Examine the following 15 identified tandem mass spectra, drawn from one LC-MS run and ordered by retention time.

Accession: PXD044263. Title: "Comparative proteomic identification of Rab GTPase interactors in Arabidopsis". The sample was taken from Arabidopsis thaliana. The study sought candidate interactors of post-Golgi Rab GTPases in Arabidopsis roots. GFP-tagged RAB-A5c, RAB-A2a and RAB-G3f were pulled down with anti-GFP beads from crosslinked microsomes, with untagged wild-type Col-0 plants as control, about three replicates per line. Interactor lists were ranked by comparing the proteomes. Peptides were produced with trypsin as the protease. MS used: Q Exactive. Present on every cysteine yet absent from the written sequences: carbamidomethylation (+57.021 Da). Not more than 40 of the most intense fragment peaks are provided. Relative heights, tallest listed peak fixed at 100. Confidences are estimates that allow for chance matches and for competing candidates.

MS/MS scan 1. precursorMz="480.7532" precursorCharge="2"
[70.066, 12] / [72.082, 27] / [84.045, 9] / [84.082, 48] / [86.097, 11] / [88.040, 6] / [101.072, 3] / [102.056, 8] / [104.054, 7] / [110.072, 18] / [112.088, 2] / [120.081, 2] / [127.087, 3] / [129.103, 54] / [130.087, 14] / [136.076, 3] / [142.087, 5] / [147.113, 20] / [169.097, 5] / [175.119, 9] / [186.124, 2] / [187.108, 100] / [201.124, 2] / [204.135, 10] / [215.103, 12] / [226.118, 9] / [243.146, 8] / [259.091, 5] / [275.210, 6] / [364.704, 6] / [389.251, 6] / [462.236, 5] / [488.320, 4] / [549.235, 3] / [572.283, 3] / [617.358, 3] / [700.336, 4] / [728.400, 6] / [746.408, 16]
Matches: {"DVEEVNKK": 0.99}
Modifications: none | Bonds covered: 6 of 7 | Precursor neutral mass: 959.492 Da
Ions assigned:
187.108 → a2
129.103 → y1-18
84.082 → K-17 immonium
72.082 → V immonium
147.113 → y1
746.408 → y6
130.087 → y1-17
215.103 → b2
84.045 → E-18 immonium
243.146 → int(NK)
102.056 → E immonium
88.040 → a1
364.704 → y6-18(2+)
275.210 → y2
728.400 → y6-18
389.251 → y3
259.091 → int(EE)
488.320 → y4
617.358 → y5

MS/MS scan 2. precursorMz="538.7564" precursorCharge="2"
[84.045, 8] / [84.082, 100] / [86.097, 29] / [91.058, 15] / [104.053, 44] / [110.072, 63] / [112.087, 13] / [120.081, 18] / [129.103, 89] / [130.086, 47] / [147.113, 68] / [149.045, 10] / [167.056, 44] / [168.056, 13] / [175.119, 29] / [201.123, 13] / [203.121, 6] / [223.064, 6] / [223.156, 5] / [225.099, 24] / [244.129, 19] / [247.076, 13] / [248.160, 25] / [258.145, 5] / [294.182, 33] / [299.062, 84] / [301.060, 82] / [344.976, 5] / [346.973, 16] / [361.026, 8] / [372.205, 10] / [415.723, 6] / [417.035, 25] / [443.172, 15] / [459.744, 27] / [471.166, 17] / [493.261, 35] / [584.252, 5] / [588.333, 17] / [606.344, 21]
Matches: {"MDSHISSATK": 0.99}
Modifications: none | Bonds covered: 6 of 9 | Precursor neutral mass: 1075.498 Da
Ions assigned:
84.082 → K-17 immonium
129.103 → y1-18
147.113 → y1
110.072 → H immonium
130.086 → y1-17
104.053 → M immonium
493.261 → y5
86.097 → L/I immonium
248.160 → y2
606.344 → y6
588.333 → y6-18
471.166 → b4
443.172 → a4
247.076 → b2
372.205 → y7(2+)
415.723 → y8(2+)
584.252 → b5

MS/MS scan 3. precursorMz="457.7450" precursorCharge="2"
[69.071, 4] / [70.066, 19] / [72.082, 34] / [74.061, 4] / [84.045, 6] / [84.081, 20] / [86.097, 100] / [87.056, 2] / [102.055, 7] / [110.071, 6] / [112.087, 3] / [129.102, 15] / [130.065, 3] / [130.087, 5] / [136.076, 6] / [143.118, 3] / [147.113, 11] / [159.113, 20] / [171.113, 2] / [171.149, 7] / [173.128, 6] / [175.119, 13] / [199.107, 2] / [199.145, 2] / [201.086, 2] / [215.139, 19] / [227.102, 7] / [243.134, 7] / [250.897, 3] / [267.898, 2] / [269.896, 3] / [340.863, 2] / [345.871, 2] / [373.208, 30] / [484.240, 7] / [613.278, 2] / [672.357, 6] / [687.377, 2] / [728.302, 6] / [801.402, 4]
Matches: {"IEAVEPEK": 0.99}
Modifications: none | Bonds covered: 4 of 7 | Precursor neutral mass: 913.475 Da
Ions assigned:
86.097 → L/I immonium
72.082 → V immonium
373.208 → y3
84.081 → K-17 immonium
70.066 → P immonium
215.139 → a2
129.102 → y1-18
147.113 → y1
243.134 → b2
102.055 → E immonium
227.102 → int(EP)
484.240 → y4-18
84.045 → E-18 immonium
672.357 → y6
130.087 → y1-17
801.402 → y7
143.118 → int(AV-28)
199.107 → int(EP-28)
201.086 → int(EA)
171.113 → int(AV)

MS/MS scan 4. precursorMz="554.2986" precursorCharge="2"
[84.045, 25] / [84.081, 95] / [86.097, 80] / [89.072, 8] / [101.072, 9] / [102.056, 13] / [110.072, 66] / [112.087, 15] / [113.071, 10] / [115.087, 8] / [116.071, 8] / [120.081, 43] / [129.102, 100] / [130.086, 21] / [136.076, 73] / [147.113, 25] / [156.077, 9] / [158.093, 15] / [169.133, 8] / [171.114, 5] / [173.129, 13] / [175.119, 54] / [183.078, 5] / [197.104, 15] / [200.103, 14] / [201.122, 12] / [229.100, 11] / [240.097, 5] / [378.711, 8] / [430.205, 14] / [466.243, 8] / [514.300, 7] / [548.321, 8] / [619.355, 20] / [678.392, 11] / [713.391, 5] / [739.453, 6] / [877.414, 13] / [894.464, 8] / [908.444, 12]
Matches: {"GRTDLVAYGR": 0.99}
Modifications: none | Bonds covered: 5 of 9 | Precursor neutral mass: 1106.583 Da
Ions assigned:
86.097 → L/I immonium
136.076 → Y immonium
175.119 → y1
112.087 → R-17 immonium
197.104 → b2-17
158.093 → y1-17
430.205 → b4
678.392 → y6
466.243 → y4
894.464 → y8
713.391 → b7

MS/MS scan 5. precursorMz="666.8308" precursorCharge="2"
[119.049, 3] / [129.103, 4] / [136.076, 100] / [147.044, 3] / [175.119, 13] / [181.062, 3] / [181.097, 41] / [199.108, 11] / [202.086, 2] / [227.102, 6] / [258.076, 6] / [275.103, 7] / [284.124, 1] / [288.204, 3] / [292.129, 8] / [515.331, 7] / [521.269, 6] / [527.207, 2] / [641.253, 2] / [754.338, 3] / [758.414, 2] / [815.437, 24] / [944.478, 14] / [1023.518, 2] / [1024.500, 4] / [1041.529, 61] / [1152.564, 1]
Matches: {"YQPEGNENIIR": 0.99}
Modifications: none | Bonds covered: 7 of 10 | Precursor neutral mass: 1331.647 Da
Ions assigned:
136.076 → Y immonium
1041.529 → y9
815.437 → y7
944.478 → y8
175.119 → y1
199.108 → int(PE-28)
292.129 → b2
275.103 → b2-17
515.331 → y4
227.102 → int(PE)
521.269 → y9(2+)
1024.500 → y9-17
288.204 → y2
1023.518 → y9-18
758.414 → y6
527.207 → int(PEGNE)
641.253 → int(PEGNEN)
284.124 → int(PEG)
1152.564 → y10-17

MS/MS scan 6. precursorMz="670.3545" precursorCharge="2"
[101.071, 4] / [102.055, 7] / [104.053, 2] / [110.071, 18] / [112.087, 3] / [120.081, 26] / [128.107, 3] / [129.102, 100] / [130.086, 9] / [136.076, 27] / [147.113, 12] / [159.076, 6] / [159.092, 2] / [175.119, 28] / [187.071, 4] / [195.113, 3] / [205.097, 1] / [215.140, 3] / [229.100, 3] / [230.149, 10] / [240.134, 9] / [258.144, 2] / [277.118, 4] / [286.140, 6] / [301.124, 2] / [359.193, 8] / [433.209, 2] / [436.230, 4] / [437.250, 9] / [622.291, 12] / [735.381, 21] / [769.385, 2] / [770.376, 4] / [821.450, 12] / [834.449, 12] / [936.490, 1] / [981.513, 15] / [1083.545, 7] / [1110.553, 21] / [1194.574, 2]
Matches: {"TKEFVLGEFNR": 0.99}
Modifications: none | Bonds covered: 7 of 10 | Precursor neutral mass: 1338.694 Da
Ions assigned:
175.119 → y1
120.081 → F immonium
735.381 → y6
1110.553 → y9
981.513 → y8
834.449 → y7
622.291 → y5
230.149 → b2
359.193 → b3
102.055 → E immonium
436.230 → y3
112.087 → R-17 immonium

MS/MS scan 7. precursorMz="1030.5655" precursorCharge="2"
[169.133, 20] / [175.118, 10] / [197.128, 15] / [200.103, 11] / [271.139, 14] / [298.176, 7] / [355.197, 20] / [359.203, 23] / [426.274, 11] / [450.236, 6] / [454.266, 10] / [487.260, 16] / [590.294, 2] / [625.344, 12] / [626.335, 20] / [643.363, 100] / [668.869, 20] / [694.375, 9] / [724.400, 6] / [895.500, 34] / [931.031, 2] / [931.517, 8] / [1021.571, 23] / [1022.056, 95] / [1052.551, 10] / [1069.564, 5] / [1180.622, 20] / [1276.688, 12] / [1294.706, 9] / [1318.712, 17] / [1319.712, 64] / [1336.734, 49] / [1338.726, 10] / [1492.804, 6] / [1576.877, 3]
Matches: {"QAAPVTGVPVAPTLDQRPSR": 0.90}
Modifications: none | Bonds covered: 8 of 19 | Precursor neutral mass: 2059.116 Da
Ions assigned:
643.363 → y5
1022.056 → parent-17(2+)
1319.712 → y12-17
1336.734 → y12
895.500 → y17(2+)
359.203 → y3
1021.571 → parent-18(2+)
355.197 → int(PVTG)
169.133 → int(PV-28)
626.335 → y5-17
668.869 → y12(2+)
1318.712 → y12-18
197.128 → int(PV)
271.139 → b3
625.344 → y5-18
200.103 → b2
454.266 → int(PVTGV)
1052.551 → y9-17
175.118 → y1
298.176 → int(PVT)
724.400 → b8
450.236 → b5-17
1492.804 → y14
1069.564 → y9

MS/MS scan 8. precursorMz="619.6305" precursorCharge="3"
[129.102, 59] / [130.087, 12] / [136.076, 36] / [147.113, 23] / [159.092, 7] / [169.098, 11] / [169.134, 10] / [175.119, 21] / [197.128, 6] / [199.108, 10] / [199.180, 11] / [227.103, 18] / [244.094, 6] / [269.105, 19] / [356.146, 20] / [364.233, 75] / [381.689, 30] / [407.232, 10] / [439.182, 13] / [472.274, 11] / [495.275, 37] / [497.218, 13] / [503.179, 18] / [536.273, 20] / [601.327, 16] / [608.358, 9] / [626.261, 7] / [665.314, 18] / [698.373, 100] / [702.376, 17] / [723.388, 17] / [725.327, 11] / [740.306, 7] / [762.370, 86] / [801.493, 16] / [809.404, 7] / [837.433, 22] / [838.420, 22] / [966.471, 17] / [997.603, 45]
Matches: {"LIHMLDNEEPEEM(+15.99)LK": 0.99}
Modifications: oxidation on M13 | Bonds covered: 11 of 14 | Precursor neutral mass: 1855.870 Da
Ions assigned:
698.373 → y6-64
762.370 → y6
364.233 → b3
129.102 → y1-18
495.275 → b4
381.689 → y6(2+)
147.113 → y1
837.433 → b7
536.273 → y4
356.146 → int(EEP)
269.105 → int(HM)
665.314 → y5
227.103 → int(EP)
503.179 → int(PEEM(+15.99))
966.471 → b8
723.388 → b6
497.218 → int(HMLD)
130.087 → y1-17
199.180 → a2
472.274 → y4-64
199.108 → int(EP-28)
407.232 → y3
608.358 → b5
244.094 → int(NE)

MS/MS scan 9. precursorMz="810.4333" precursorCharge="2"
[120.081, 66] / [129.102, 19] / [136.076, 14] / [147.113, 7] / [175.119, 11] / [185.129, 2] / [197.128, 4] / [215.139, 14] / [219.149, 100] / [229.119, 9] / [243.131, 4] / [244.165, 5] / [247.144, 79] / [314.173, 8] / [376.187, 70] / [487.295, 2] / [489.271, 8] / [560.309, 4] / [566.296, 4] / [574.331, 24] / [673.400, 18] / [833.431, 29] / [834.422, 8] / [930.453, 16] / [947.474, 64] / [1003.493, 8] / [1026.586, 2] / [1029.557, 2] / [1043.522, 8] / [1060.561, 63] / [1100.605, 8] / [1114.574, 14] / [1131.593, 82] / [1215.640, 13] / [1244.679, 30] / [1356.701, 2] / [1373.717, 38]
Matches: {"FVEIALNCVSSRPK": 0.99}
Modifications: only the fixed ones | Bonds covered: 11 of 13 | Precursor neutral mass: 1618.852 Da
Ions assigned:
219.149 → a2
1131.593 → y10
247.144 → b2
376.187 → b3
120.081 → F immonium
947.474 → b8
1060.561 → y9
1373.717 → y12
1244.679 → y11
833.431 → y7
574.331 → y5
129.102 → y1-18
673.400 → b6
1114.574 → y10-17
229.119 → int(VE)
1043.522 → y9-17
314.173 → int(EIA)
489.271 → b4
147.113 → y1
244.165 → y2
560.309 → b5
566.296 → y10(2+)
1356.701 → y12-17
487.295 → y4
185.129 → int(IA)

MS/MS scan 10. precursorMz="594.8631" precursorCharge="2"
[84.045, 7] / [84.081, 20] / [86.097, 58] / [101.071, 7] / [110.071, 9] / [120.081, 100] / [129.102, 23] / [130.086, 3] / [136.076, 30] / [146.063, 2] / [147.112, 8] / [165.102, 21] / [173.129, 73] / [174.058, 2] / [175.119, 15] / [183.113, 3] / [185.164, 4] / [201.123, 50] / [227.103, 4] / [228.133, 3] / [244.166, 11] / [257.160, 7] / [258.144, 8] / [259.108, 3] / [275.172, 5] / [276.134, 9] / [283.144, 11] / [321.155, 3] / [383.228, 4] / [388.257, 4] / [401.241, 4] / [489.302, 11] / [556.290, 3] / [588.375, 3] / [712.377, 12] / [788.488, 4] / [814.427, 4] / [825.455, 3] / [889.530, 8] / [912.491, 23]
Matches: {"SLVTSLVTLQK": 0.99}
Modifications: none | Bonds covered: 8 of 10 | Protein's organism: Arabidopsis thaliana | Precursor neutral mass: 1187.712 Da
Ions assigned:
173.129 → a2
86.097 → L/I immonium
201.123 → b2
129.102 → y1-18
84.081 → K-17 immonium
489.302 → y4
889.530 → y8
147.112 → y1
258.144 → y2-17
84.045 → Q-17 immonium
101.071 → Q immonium
257.160 → y2-18
275.172 → y2
388.257 → y3
383.228 → b4-18
401.241 → b4
788.488 → y7
183.113 → b2-18
588.375 → y5
130.086 → y1-17

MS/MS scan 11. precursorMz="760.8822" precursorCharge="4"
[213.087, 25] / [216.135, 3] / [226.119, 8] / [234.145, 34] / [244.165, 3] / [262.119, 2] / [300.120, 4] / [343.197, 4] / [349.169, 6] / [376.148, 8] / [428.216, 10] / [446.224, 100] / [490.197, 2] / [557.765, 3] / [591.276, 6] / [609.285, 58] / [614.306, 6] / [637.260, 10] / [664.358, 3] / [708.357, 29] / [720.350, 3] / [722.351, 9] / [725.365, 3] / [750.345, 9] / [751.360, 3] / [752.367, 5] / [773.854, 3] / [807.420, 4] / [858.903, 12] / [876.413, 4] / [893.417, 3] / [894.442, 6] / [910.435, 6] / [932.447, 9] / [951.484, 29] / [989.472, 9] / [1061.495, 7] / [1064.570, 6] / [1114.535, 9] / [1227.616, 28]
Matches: {"SKHDGSIANFGLPDYGGFLIGSVVYPDSK": 0.99}
Modifications: none | Bonds covered: 17 of 28 | Precursor neutral mass: 3039.500 Da
Ions assigned:
446.224 → y4
609.285 → y5
234.145 → y2
708.357 → y6
951.484 → y9
1227.616 → b12
213.087 → int(PD)
858.903 → b17(2+)
637.260 → int(PDYGGF)
428.216 → y4-18
932.447 → b18(2+)
1114.535 → b11
376.148 → int(PDY)
894.442 → y8
591.276 → y5-18
614.306 → b12(2+)
349.169 → y3
910.435 → b9
1064.570 → y10
343.197 → int(GSVV)
300.120 → int(PDS)
807.420 → y7
725.365 → b7
720.350 → b14(2+)
557.765 → b11(2+)
216.135 → b2
893.417 → b9-17
262.119 → int(NF)
490.197 → int(PDYGG)

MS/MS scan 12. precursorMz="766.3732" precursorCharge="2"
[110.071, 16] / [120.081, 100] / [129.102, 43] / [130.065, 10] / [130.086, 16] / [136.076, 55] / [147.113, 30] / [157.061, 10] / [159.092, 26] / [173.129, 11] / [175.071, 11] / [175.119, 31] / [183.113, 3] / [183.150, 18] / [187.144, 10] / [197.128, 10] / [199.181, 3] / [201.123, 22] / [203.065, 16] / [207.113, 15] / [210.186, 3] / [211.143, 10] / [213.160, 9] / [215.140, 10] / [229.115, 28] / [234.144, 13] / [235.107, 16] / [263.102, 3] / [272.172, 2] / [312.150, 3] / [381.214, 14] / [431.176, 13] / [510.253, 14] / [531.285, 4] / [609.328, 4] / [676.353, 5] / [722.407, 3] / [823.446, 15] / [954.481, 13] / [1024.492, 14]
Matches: {"SDLDFMTLVEFSK": 0.99}
Modifications: none | Bonds covered: 10 of 12 | Precursor neutral mass: 1530.732 Da
Ions assigned:
120.081 → F immonium
129.102 → y1-18
147.113 → y1
130.086 → y1-17
235.107 → int(FS)
203.065 → b2
207.113 → int(FS-28)
823.446 → y7
510.253 → y4
381.214 → y3
234.144 → y2
431.176 → b4
954.481 → y8
175.071 → a2
215.140 → int(TL)
197.128 → int(TL-18)
187.144 → int(TL-28)
213.160 → int(LV)
609.328 → y5
263.102 → int(DF)
722.407 → y6

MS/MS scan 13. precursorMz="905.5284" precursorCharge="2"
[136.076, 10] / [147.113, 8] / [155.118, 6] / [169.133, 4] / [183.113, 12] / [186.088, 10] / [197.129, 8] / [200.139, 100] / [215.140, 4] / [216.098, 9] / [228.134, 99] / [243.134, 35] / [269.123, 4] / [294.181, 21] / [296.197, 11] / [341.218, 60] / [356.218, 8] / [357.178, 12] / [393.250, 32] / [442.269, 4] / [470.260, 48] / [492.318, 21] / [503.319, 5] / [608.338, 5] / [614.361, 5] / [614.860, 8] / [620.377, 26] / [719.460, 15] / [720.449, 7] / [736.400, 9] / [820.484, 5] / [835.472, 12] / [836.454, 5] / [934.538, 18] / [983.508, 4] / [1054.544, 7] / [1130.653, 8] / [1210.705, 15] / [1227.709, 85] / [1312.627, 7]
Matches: {"NILEIPPVVVQVTNFK": 0.99}
Modifications: none | Bonds covered: 11 of 15 | Precursor neutral mass: 1809.042 Da
Ions assigned:
200.139 → a2
228.134 → b2
1227.709 → y11
341.218 → b3
470.260 → b4
243.134 → int(LE)
393.250 → int(PPVV)
620.377 → int(PPVVVQ)
492.318 → int(PPVVV)
294.181 → y2
934.538 → y8
835.472 → y7
296.197 → int(PVV)
736.400 → y6
216.098 → int(TN)
356.218 → int(ILE)
147.113 → y1
197.129 → int(PV)
1130.653 → y10
614.860 → y11(2+)+i
614.361 → y11(2+)
608.338 → y5
442.269 → a4
169.133 → int(PV-28)
215.140 → int(LE-28)

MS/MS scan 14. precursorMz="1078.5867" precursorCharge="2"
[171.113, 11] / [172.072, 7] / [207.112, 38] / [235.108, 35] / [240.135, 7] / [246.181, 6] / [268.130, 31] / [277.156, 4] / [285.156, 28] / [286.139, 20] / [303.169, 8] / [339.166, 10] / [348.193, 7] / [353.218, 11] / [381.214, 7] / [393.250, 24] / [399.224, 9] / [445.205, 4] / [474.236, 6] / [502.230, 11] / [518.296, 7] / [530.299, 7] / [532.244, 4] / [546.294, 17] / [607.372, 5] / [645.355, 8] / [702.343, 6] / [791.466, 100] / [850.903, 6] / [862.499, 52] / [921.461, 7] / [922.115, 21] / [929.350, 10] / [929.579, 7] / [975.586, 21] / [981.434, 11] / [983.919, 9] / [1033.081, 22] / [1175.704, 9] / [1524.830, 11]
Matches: {"AYLNGIDAYSILAPSTLFVK": 0.99}
Modifications: none | Bonds covered: 9 of 19 | Precursor neutral mass: 2155.159 Da
Ions assigned:
791.466 → y7
862.499 → y8
207.112 → a2
235.108 → b2
285.156 → int(LNG)
393.250 → y3
975.586 → y9
286.139 → int(GID)
546.294 → int(PSTLF)
502.230 → b5-17
1524.830 → y14
171.113 → int(GI)
399.224 → int(PSTL)
1175.704 → y11
348.193 → b3
172.072 → int(NG)
246.181 → y2
445.205 → b4-17
277.156 → int(YL)

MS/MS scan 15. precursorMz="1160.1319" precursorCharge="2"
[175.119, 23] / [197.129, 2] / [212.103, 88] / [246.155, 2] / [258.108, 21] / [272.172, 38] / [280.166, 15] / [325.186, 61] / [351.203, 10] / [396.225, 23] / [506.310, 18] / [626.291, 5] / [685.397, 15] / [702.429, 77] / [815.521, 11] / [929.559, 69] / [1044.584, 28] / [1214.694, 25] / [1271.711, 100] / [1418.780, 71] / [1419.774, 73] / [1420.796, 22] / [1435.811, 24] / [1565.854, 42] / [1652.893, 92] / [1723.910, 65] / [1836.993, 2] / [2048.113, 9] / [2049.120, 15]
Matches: {"GITPNLASFFGGLDNLPVFLAR": 0.99}
Modifications: none | Bonds covered: 15 of 21 | Precursor neutral mass: 2318.249 Da
Ions assigned:
1271.711 → y12
1652.893 → y15
212.103 → int(PN)
702.429 → y6
1419.774 → y13+i
1418.780 → y13
929.559 → y8
1723.910 → y16
325.186 → int(PNL)
1565.854 → y14
1044.584 → y9
1214.694 → y11
396.225 → int(PNLA)
175.119 → y1
506.310 → y4
685.397 → y6-17
2049.120 → y19+i
815.521 → y7
351.203 → b4-18
2048.113 → y19
246.155 → y2
197.129 → int(PV)
1836.993 → y17